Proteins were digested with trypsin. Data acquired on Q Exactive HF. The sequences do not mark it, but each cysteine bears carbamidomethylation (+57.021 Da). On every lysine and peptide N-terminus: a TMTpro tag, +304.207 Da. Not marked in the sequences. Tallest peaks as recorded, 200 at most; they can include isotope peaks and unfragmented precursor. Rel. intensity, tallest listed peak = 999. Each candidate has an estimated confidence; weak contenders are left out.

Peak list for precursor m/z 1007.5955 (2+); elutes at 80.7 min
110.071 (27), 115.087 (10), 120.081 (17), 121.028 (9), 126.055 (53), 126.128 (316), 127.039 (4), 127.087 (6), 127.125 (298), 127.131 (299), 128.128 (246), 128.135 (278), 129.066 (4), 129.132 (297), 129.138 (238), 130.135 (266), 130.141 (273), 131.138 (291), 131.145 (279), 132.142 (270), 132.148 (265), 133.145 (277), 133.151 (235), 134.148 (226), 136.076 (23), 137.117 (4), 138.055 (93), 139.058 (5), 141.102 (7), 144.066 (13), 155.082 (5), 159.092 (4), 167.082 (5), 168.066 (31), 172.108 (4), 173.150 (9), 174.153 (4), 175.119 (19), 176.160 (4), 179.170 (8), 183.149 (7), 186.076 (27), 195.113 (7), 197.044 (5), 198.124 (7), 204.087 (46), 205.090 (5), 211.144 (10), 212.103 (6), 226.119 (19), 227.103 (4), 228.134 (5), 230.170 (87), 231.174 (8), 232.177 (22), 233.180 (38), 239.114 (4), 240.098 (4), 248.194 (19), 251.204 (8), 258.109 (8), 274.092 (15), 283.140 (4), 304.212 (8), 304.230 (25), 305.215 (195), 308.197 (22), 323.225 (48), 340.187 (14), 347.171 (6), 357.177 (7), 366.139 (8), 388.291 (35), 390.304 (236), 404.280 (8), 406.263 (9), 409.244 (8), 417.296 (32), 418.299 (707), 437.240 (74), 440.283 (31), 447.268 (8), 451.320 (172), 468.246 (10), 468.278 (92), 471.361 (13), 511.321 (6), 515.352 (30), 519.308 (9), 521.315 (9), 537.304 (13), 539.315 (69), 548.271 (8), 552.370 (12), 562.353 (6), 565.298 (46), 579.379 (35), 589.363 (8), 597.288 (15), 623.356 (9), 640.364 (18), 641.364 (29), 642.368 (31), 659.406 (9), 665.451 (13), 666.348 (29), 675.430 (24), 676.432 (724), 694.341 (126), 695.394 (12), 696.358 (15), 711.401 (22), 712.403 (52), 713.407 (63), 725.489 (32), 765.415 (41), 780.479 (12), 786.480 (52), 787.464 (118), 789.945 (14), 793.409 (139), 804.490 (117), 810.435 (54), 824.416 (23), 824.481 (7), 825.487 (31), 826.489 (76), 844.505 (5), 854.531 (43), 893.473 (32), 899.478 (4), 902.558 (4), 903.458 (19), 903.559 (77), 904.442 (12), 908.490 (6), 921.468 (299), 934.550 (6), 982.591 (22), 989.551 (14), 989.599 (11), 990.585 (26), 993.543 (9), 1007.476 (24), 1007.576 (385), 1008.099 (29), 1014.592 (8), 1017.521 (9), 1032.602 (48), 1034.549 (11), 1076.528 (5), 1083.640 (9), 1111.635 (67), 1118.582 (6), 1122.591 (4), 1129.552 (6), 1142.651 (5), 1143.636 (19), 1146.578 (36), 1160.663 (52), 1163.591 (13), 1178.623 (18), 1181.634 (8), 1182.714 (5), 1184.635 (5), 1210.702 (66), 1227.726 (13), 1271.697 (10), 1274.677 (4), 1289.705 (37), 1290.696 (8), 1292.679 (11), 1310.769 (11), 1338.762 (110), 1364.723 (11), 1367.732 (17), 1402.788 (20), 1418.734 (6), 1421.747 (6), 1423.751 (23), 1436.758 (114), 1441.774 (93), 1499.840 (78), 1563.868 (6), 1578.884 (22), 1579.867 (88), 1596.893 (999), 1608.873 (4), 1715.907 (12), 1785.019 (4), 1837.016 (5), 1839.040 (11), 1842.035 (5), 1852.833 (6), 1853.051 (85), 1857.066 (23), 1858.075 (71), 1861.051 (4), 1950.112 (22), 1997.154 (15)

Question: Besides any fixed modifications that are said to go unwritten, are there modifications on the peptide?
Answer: No, none.

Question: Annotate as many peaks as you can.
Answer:
- y1 +K, 451.320
- y2 +Q, 579.379
- y3 +P, 676.432
- y4 +Q, 804.490
- y5 +V, 903.559
- y6 +E, 1032.602
- y7 +Q, 1160.663
- y8 +E, 1289.705
- y9 +L, 1402.788
- y10 +P, 1499.840
- y11 +P, 1596.893
- b1 +L, 418.299
- b2 +P, 515.352
- b4 +PL, 725.489
- b5 +E, 854.531
- b6 +Q, 982.591
- b7 +E, 1111.635
- b8 +V, 1210.702
- b9 +Q, 1338.762
- b11 +PQ, 1563.868
- y2-NH3, 562.353
- y3-NH3, 659.406
- y4-H2O, 786.480
- y4-NH3, 787.464
- y6-H2O, 1014.592
- y7-H2O, 1142.651
- y7-NH3, 1143.636
- y8-H2O, 1271.697
- y11-H2O, 1578.884
- y11-NH3, 1579.867
- y11-H2O++, 789.945
- a1, 390.304
- a7, 1083.640
- a8, 1182.714
- a9, 1310.769
- internal PL-CO, 183.149
- internal PP, 195.113
- internal QP-CO, 198.124
- internal PL, 211.144
- internal QP, 226.119
- internal VQ, 228.134
- internal EQ-H2O, 240.098
- internal EQ, 258.109
- internal PPL, 308.197
- internal PLE, 340.187
- internal QEV, 357.177
- internal PPLE, 437.240
- internal PLEQ, 468.246
- internal PPLEQ, 565.298
- internal PLEQE, 597.288
- internal PPLEQE, 694.341
- internal PLEQEV, 696.358
- whole tag, 305.215
- reporter ion, 126.128
- reporter ion, 127.125
- reporter ion, 127.131
- reporter ion, 128.128
- reporter ion, 128.135
- reporter ion, 129.132
- reporter ion, 129.138
- reporter ion, 130.135
- reporter ion, 130.141
- reporter ion, 131.138
- reporter ion, 131.145
- reporter ion, 132.142
- reporter ion, 132.148
- reporter ion, 133.145
- reporter ion, 133.151
- reporter ion, 134.148

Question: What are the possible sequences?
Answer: LPPLEQEVQPQK (0.99)

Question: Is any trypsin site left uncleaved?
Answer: Missed sites: 0.